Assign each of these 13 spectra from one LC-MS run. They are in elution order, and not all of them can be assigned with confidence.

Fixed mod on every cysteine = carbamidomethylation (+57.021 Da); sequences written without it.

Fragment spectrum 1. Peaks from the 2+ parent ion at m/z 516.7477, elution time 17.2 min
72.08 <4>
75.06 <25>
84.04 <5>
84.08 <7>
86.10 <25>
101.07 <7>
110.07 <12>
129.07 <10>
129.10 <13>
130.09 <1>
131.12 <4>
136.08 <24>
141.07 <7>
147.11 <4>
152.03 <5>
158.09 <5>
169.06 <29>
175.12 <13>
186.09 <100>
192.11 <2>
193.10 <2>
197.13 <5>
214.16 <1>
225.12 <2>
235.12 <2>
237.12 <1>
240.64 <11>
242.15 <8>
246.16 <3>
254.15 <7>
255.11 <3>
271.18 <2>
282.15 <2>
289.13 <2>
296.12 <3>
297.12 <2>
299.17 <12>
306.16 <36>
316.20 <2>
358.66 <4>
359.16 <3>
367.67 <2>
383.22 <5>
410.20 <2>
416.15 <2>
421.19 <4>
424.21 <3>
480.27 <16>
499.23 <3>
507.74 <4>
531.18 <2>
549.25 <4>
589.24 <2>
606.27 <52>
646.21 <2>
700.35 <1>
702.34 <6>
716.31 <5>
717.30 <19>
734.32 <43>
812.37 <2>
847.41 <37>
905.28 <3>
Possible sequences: {"GQIQGQDMR": 0.99}
Assignments:
ion	m/z
y1	175.12
y2	306.16
y3	421.19
y4	549.25
y5	606.27
y6	734.32
y6²⁺	367.67
y7	847.41
y7²⁺	424.21
b2	186.09
b3	299.17
y2-NH3	289.13
y5-NH3	589.24
y6-H2O	716.31
y6-NH3	717.30
y6-H2O²⁺	358.66
y6-NH3²⁺	359.16
b2-NH3	169.06
b3-NH3	282.15
b4-NH3	410.20
a2	158.09
a3	271.18
parent-H2O²⁺	507.74
QI-CO internal	214.16
QI internal	242.15
imm(Q-NH3)	84.04
imm(L/I)	86.10
imm(Q)	101.07
Another precursor seems to contribute: DYHDDDSGYPHAR [z=3] - y2 246.16, y3 383.22, b3 416.15, y4 480.27, b4 531.18, b5 646.21, y6 700.35

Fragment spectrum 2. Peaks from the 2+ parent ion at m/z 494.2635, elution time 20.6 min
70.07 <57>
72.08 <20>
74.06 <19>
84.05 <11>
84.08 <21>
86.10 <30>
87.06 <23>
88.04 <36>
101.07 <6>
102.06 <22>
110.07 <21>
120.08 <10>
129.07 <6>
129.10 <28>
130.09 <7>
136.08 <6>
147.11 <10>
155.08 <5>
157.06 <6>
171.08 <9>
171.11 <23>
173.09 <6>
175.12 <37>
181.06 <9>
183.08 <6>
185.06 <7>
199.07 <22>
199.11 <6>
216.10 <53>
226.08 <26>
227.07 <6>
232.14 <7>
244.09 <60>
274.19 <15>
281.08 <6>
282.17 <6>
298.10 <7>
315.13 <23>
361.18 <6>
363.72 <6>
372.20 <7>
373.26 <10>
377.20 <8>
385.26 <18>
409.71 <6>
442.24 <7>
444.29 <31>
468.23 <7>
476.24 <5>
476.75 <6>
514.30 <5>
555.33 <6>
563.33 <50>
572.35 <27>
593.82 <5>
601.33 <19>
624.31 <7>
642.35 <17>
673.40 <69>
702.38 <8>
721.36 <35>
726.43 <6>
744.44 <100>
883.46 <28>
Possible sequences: {"NEATQAVVR": 0.99}
Assignments:
ion	m/z
y1	175.12
y2	274.19
y3	373.26
y4	444.29
y5	572.35
y6	673.40
y7	744.44
b2	244.09
b3	315.13
y5-NH3	555.33
y7-H2O	726.43
y7-H2O²⁺	363.72
b2-H2O	226.08
b2-NH3	227.07
b3-NH3	298.10
a1	87.06
a2	216.10
AT-H2O internal	155.08
AV internal	171.11
AT internal	173.09
imm(V)	72.08
imm(T)	74.06
imm(E-H2O)	84.05
imm(Q)	101.07
imm(E)	102.06

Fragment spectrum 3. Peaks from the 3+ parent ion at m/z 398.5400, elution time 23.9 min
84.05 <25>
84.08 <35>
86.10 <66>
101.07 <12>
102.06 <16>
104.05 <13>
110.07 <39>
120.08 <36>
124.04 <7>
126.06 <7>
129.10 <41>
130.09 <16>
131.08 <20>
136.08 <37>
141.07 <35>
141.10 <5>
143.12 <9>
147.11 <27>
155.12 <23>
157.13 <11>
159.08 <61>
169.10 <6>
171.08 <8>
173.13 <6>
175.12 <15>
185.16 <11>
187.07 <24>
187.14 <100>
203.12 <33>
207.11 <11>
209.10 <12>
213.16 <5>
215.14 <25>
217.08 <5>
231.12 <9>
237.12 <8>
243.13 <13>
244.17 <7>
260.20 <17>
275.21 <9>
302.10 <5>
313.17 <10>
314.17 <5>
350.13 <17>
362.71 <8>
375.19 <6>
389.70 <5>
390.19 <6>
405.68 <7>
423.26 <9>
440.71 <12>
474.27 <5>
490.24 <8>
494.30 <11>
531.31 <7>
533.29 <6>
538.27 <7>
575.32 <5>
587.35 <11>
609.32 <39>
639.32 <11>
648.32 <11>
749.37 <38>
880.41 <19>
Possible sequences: {"TLVMTDEEKK": 0.99}
Assignments:
ion	m/z
y1	147.11
y2	275.21
y4	533.29
y5	648.32
y6	749.37
y7	880.41
y7²⁺	440.71
y8²⁺	490.24
b2	215.14
y1-H2O	129.10
y1-NH3	130.09
y9-NH3²⁺	538.27
a2	187.14
imm(E-H2O)	84.05
imm(K-NH3)	84.08
imm(L/I)	86.10
imm(E)	102.06
imm(M)	104.05

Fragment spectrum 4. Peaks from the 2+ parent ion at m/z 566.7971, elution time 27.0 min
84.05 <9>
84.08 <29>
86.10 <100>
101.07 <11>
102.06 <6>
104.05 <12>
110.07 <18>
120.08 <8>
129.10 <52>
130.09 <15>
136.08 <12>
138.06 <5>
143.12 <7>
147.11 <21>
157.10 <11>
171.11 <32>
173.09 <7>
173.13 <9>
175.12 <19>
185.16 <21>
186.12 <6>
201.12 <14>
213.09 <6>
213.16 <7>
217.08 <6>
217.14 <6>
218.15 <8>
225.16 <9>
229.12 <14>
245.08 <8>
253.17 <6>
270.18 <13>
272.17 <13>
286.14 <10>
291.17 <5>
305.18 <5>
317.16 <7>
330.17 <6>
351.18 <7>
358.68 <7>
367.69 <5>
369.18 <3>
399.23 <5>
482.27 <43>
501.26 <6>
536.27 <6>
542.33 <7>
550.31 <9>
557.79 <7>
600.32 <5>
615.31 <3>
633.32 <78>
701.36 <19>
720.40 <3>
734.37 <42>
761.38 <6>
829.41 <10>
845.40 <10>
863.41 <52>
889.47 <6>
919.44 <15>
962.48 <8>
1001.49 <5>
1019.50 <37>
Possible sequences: {"IGVETPSGSSAK": 0.99}
Assignments:
ion	m/z
y1	147.11
y2	218.15
y3	305.18
y6	536.27
y7	633.32
y7²⁺	317.16
y8	734.37
y8²⁺	367.69
y9	863.41
y10	962.48
y11	1019.50
b2	171.11
b3	270.18
b4	399.23
y1-H2O	129.10
y1-NH3	130.09
y2-NH3	201.12
y7-H2O	615.31
y8-H2O²⁺	358.68
y9-H2O	845.40
y11-H2O	1001.49
a2	143.12
parent-H2O²⁺	557.79
GV internal	157.10
VE internal	229.12
GVE internal	286.14
VET internal	330.17
imm(E-H2O)	84.05
imm(K-NH3)	84.08
imm(L/I)	86.10
imm(E)	102.06

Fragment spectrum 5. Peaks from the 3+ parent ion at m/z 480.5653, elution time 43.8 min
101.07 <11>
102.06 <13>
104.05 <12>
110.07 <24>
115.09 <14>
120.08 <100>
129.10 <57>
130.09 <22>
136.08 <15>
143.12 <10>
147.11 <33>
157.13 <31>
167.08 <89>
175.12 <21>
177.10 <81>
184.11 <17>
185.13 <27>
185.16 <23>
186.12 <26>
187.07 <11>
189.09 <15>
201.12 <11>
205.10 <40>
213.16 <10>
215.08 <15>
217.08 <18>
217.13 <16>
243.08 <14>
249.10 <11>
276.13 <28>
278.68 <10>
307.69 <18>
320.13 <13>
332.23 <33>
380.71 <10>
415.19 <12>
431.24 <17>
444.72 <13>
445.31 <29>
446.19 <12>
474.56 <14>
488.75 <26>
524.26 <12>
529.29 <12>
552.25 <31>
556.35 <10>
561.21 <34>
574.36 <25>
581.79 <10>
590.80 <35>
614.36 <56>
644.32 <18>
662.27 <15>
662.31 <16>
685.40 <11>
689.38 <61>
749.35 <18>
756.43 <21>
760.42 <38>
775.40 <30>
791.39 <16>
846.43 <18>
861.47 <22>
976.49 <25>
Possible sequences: {"QMGFDTADEIGKK": 0.99}
Assignments:
ion	m/z
y1	147.11
y3	332.23
y4	445.31
y5	574.36
y6	689.38
y7	760.42
y7²⁺	380.71
y8	861.47
y8²⁺	431.24
y9	976.49
y9²⁺	488.75
y11²⁺	590.80
y1-H2O	129.10
y1-NH3	130.09
y5-H2O	556.35
y5-H2O²⁺	278.68
y11-H2O²⁺	581.79
b2-NH3	243.08
b4-H2O	446.19
b5-H2O	561.21
a1	101.07
parent-H2O³⁺	474.56
GFD internal	320.13
imm(E)	102.06
imm(M)	104.05
imm(F)	120.08
Another precursor seems to contribute: REEHPFDAWPR [z=3] - y1 175.12, b3 415.19, y4 529.29, b4 552.25, y5 644.32, y6 791.39

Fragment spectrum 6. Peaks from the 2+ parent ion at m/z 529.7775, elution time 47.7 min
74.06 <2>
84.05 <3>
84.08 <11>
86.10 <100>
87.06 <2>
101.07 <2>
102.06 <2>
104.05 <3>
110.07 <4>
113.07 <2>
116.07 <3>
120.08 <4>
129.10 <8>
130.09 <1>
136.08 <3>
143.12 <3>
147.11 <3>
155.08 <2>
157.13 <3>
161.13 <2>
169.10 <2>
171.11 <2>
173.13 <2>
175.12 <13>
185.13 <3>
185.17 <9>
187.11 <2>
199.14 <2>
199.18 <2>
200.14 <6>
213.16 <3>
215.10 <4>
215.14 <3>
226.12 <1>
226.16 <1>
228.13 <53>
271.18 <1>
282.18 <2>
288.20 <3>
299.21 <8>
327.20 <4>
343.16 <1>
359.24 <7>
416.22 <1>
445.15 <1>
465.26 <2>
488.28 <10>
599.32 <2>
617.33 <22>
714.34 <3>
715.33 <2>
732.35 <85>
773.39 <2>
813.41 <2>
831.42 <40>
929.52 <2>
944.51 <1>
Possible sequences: {"GGLVDEEALR": 0.99}
Assignments:
ion	m/z
y1	175.12
y2	288.20
y3	359.24
y4	488.28
y5	617.33
y6	732.35
y7	831.42
y7²⁺	416.22
y8	944.51
b3	228.13
b4	327.20
y2-NH3	271.18
y5-H2O	599.32
y6-H2O	714.34
y6-NH3	715.33
y7-H2O	813.41
a2	87.06
a3	200.14
a4	299.21
GL-CO internal	143.12
AL-CO internal	157.13
GL internal	171.11
AL internal	185.13
LV-CO internal	185.17
VD-CO internal	187.11
LV internal	213.16
VD internal	215.10
DEEA internal	445.15
imm(E-H2O)	84.05
imm(L/I)	86.10
imm(E)	102.06

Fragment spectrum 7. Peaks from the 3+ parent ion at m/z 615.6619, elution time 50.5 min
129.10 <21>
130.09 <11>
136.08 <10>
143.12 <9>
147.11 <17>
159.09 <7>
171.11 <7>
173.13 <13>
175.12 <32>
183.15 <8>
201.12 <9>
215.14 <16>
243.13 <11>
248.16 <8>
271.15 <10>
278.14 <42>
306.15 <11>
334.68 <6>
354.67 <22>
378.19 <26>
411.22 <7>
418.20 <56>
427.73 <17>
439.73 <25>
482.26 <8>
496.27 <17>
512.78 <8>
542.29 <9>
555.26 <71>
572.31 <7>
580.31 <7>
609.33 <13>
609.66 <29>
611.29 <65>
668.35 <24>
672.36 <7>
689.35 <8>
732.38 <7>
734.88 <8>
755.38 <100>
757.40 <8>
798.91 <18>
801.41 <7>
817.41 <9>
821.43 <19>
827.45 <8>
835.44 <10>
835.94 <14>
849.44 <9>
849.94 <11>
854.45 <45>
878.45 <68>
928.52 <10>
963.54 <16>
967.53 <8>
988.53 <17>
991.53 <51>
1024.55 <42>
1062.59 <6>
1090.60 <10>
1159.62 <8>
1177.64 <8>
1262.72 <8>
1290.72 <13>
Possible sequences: {"NRPNEPIGLVSLHGADR": 0.99}
Assignments:
ion	m/z
y1	175.12
y4	418.20
y5	555.26
y5²⁺	278.14
y6	668.35
y6²⁺	334.68
y7	755.38
y7²⁺	378.19
y8	854.45
y8²⁺	427.73
y9	967.53
y10	1024.55
y10²⁺	512.78
b2	271.15
b5	611.29
b5²⁺	306.15
b6²⁺	354.67
b7	821.43
b7²⁺	411.22
b8	878.45
b8²⁺	439.73
b9	991.53
b9²⁺	496.27
b10	1090.60
b11	1177.64
b12	1290.72
b16²⁺	835.94
b11-H2O	1159.62
b11-H2O²⁺	580.31
a9	963.54
a12	1262.72
parent-H2O³⁺	609.66
IG-CO internal	143.12
IG internal	171.11
SL-CO internal	173.13
SL internal	201.12

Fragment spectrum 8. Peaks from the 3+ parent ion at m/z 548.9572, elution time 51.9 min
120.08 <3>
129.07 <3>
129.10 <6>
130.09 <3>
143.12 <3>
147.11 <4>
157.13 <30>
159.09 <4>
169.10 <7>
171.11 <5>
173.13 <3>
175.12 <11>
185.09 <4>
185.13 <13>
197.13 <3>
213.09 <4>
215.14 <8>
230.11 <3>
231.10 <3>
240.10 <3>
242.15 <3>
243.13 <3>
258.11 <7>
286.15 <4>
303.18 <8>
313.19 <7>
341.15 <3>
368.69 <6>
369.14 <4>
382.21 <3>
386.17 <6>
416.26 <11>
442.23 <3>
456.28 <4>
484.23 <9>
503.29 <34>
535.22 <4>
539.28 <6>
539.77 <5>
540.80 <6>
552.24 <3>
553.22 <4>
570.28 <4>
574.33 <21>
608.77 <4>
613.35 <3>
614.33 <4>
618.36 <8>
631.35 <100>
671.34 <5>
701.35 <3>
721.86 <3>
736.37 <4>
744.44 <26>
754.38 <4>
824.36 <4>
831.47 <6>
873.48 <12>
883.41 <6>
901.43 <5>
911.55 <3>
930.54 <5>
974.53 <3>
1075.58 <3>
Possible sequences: {"AIQEQTTELGASIQR": 0.50, "AIQEQTTELGASLQR": 0.50}
Leucine and isoleucine cannot be told apart here.
Assignments under the best match:
ion	m/z
y1	175.12
y2	303.18
y3	416.26
y4	503.29
y5	574.33
y6	631.35
y7	744.44
y8	873.48
y9	974.53
y10	1075.58
b2	185.13
b3	313.19
b4	442.23
b5	570.28
b6	671.34
b8	901.43
y2-NH3	286.15
y6-H2O	613.35
y13-H2O²⁺	721.86
b7-H2O	754.38
b8-H2O	883.41
a2	157.13
GA internal	129.07
LG-CO internal	143.12
LG internal	171.11
TE-H2O internal	213.09
QT internal	230.11
TE internal	231.10
QE-H2O internal	240.10
IQ internal	242.15
QE internal	258.11
QEQ internal	386.17

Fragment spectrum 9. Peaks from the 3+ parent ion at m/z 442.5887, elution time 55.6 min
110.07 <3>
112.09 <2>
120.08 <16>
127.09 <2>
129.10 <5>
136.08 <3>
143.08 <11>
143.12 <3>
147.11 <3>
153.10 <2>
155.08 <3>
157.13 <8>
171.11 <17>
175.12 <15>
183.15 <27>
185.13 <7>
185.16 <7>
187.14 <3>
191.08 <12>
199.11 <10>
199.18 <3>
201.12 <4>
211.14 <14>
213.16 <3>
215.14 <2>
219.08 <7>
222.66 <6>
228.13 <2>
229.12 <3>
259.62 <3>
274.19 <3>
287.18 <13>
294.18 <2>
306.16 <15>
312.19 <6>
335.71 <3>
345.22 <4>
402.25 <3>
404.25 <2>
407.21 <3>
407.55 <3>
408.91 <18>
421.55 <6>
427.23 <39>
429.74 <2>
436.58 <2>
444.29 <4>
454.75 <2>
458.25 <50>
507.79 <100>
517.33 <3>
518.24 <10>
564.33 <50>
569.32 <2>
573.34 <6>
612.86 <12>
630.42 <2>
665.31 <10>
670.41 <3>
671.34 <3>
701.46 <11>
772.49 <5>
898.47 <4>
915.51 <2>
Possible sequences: {"TPIVGAVDELRR": 0.99}
Assignments:
ion	m/z
y1	175.12
y3²⁺	222.66
y4	573.34
y4²⁺	287.18
y7²⁺	429.74
y8	915.51
y8²⁺	458.25
y9²⁺	507.79
y10²⁺	564.33
y11²⁺	612.86
y11³⁺	408.91
b2	199.11
b3	312.19
y8-NH3	898.47
b3-H2O	294.18
a2	171.11
parent-H2O³⁺	436.58
PI-CO internal	183.15
IV-CO internal	185.16
PI internal	211.14
IV internal	213.16
VGA internal	228.13
imm(R-NH3)	112.09

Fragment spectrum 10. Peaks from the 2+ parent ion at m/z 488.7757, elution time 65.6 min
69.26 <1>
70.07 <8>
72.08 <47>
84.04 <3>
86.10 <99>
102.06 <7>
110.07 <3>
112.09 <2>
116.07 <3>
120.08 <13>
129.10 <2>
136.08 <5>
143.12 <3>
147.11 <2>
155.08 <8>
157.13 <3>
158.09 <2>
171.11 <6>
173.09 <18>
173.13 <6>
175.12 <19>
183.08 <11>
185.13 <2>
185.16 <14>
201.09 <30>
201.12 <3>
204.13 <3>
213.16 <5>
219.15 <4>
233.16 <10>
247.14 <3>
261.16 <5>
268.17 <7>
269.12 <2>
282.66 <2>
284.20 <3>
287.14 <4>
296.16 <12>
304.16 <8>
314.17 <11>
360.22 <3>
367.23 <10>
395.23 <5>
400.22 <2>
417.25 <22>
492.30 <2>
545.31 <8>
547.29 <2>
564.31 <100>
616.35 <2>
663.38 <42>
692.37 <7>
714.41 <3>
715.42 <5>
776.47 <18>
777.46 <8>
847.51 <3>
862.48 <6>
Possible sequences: {"EALVFIER": 0.99}
Assignments:
ion	m/z
y1	175.12
y2	304.16
y3	417.25
y4	564.31
y4²⁺	282.66
y5	663.38
y6	776.47
y7	847.51
b2	201.09
b3	314.17
y1-NH3	158.09
y2-NH3	287.14
y3-NH3	400.22
y4-NH3	547.29
b2-H2O	183.08
b3-H2O	296.16
b4-H2O	395.23
a1	102.06
a2	173.09
AL-CO internal	157.13
AL internal	185.13
LV-CO internal	185.16
LV internal	213.16
VF-CO internal	219.15
FI-CO internal	233.16
VF internal	247.14
FI internal	261.16
ALV internal	284.20
imm(V)	72.08
imm(E-H2O)	84.04
imm(L/I)	86.10
imm(R-NH3)	112.09
imm(F)	120.08

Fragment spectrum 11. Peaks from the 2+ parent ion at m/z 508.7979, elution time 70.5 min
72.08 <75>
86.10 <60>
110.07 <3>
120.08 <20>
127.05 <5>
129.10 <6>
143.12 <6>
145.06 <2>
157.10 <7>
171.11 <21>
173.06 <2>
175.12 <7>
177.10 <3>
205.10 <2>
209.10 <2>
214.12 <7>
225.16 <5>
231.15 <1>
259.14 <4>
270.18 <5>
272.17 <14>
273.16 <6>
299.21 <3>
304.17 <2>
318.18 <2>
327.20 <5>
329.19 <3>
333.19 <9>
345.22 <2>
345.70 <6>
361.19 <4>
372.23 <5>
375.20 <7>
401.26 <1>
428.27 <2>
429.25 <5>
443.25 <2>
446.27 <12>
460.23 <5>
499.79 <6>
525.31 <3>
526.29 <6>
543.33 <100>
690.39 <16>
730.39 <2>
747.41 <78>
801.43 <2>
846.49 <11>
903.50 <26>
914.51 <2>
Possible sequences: {"LGVGFPTGIR": 0.99}
Assignments:
ion	m/z
y1	175.12
y3	345.22
y4	446.27
y5	543.33
y5²⁺	272.17
y6	690.39
y6²⁺	345.70
y7	747.41
y8	846.49
y9	903.50
b2	171.11
b3	270.18
b4	327.20
y4-NH3	429.25
y5-H2O	525.31
y5-NH3	526.29
y7-NH3	730.39
y9-H2O²⁺	443.25
a2	143.12
a4	299.21
parent-H2O²⁺	499.79
GV-CO internal	129.10
GV internal	157.10
GF-CO internal	177.10
GF internal	205.10
GVG internal	214.12
VGF internal	304.17
GVGF internal	361.19
imm(V)	72.08
imm(L/I)	86.10
imm(F)	120.08

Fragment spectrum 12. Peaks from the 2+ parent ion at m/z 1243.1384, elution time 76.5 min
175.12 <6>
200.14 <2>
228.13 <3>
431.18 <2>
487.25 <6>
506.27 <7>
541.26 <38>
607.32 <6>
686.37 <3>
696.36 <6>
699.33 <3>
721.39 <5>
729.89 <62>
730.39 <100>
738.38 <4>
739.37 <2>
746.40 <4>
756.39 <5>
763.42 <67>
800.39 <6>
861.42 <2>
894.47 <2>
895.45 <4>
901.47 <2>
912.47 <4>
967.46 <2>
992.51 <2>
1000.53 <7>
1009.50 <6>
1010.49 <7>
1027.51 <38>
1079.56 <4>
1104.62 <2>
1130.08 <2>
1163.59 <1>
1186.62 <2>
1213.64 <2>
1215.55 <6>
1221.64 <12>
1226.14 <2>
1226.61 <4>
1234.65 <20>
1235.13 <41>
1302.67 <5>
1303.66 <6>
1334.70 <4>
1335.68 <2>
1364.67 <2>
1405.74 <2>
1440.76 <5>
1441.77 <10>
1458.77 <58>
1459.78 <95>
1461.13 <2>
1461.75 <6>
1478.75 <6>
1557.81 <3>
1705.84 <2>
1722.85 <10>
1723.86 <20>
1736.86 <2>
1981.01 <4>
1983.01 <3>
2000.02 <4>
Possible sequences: {"NITGTPTAGVDPQELIDTRPYAR": 0.55, "NITGTPTAGVDPQELLDTRPYAR": 0.35}
Leucine and isoleucine cannot be told apart here.
Assignments under the best match:
ion	m/z
y1	175.12
y4	506.27
y6	763.42
y9	1104.62
y12	1458.77
y12²⁺	729.89
b2	228.13
b5	487.25
b8	756.39
b10	912.47
b11	1027.51
b17	1722.85
y6-NH3	746.40
y7-NH3	861.42
y12-H2O	1440.76
y18-H2O	1981.01
b8-H2O	738.38
b10-H2O	894.47
b10-NH3	895.45
b11-H2O	1009.50
b17-NH3	1705.84
a2	200.14
PTAGVD internal	541.26
PQELID internal	696.36
y12²⁺+i	730.39
b11-H2O+i	1010.49
y12+i	1459.78

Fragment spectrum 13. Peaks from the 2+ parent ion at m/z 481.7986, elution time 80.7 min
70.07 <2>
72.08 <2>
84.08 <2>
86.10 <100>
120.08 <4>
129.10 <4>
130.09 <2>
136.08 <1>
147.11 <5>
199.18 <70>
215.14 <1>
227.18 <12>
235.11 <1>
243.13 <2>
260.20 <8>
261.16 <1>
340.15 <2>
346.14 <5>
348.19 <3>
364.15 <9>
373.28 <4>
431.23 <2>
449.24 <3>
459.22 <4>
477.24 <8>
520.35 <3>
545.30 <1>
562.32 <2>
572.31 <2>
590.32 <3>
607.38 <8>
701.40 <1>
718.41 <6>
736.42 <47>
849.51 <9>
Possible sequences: {"LIESFLLK": 0.99}
Assignments:
ion	m/z
y1	147.11
y2	260.20
y3	373.28
y4	520.35
y5	607.38
y6	736.42
y7	849.51
b2	227.18
b5	590.32
y1-H2O	129.10
y1-NH3	130.09
y6-H2O	718.41
b5-H2O	572.31
a2	199.18
a5	562.32
IE-CO internal	215.14
SF internal	235.11
IE internal	243.13
FL internal	261.16
ESF-H2O internal	346.14
SFL internal	348.19
ESF internal	364.15
IESF internal	477.24
imm(K-NH3)	84.08
imm(L/I)	86.10
imm(F)	120.08

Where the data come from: The biological material was derived from Methylocystis hydrogenophila. Sample details: strain: SC2; material: cells. Cleaved with trypsin. Instrument: Q Exactive.